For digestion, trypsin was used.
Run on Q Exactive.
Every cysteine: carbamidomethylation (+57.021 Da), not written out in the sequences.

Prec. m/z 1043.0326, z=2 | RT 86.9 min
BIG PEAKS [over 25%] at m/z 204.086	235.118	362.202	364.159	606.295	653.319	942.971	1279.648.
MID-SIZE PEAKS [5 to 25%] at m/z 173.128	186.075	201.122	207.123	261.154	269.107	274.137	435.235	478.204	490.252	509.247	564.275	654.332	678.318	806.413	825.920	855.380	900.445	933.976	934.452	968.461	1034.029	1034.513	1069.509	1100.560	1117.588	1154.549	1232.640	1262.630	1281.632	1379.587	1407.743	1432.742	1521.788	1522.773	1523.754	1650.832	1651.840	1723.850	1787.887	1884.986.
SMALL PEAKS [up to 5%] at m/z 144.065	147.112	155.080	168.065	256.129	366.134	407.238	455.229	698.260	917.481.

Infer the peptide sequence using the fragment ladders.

With a charge of 2+, the precursor at m/z 1043.0326 amounts to 2084.051 Da as a neutral molecule.

Reading from the C-terminal end, the y series starts at water plus a proton (19.018):
y1 147.112: +128.094 = K
y2 261.154: +114.042 = N
y3 362.202: +101.048 = T
y4 490.252: +128.050 = Q
y5 653.319: +163.067 = Y
y7 855.380: +202.061 = a mass that would fit A + M, or D + S
y8 968.461: +113.081 = L/I
y9 1069.509: +101.048 = T
y11 1279.648: +210.139 = a mass that would fit L/I + P
y12 1407.743: +128.095 = K
y13 1521.788: +114.045 = N
y14 1650.832: +129.044 = E
y15 1787.887: +137.055 = H
Step from the final y ion to the whole peptide (MH+): 297.17 = a gap, not read here

Beginning at a proton (1.007), read the b ions from the N-terminus:
b2 201.122: +200.115 = a mass that would fit L/I + S, or T + V
b4 435.235: +234.113 = a mass that would fit A + Y, or F + S, or H + P
b5 564.275: +129.040 = E
b6 678.318: +114.043 = N
b7 806.413: +128.095 = K
b ion 1117.588: +311.175 = a gap, not read here
b ion 1432.742: +315.154 = a gap, not read here
b ion 1723.850: +291.108 = a mass that would fit Q + Y
Delta (MH+ - H2O - last b): 343.20 = a gap, not read here

Joining the ladders at b 201.122 and y 1787.887: 97.06 = P

These singly charged ions give only part of the sequence: <gap 200.115>PHENK<gap 210.139>TL<gap 202.061>YQTNK. L is written for L/I.

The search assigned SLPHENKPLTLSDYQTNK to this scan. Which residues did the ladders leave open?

200.115 = SL (calculated 200.116)
210.139 = PL (calculated 210.137)
202.061 = SD (calculated 202.059)
The peptide's calculated mass is 2084.054 Da.

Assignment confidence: 99%
Ion assignments: y1 (147.112), y2 (261.154), y3 (362.202), y4 (490.252), y5 (653.319), y7 (855.380), y8 (968.461), y9 (1069.509), y11 (1279.648), y12 (1407.743), y13 (1521.788), y14 (1650.832), y14 2+ (825.920), y15 (1787.887), y16 2+ (942.971), b2 (201.122), b4 (435.235), b5 (564.275), b6 (678.318), b7 (806.413), b10 (1117.588), b13 (1432.742), b15 (1723.850), y11-NH3 (1262.630), y16-H2O 2+ (933.976), y16-NH3 2+ (934.452), b10-NH3 (1100.560), a2 (173.128), a4 (407.238), prec-H2O 2+ (1034.029), prec-NH3 2+ (1034.513), int(PH-CO) (207.123), int(PH) (235.118), int(PHE) (364.159), int(PHEN) (478.204), int(HENK) (509.247), int(PHENK) (606.295), y14 M+1 (1651.840)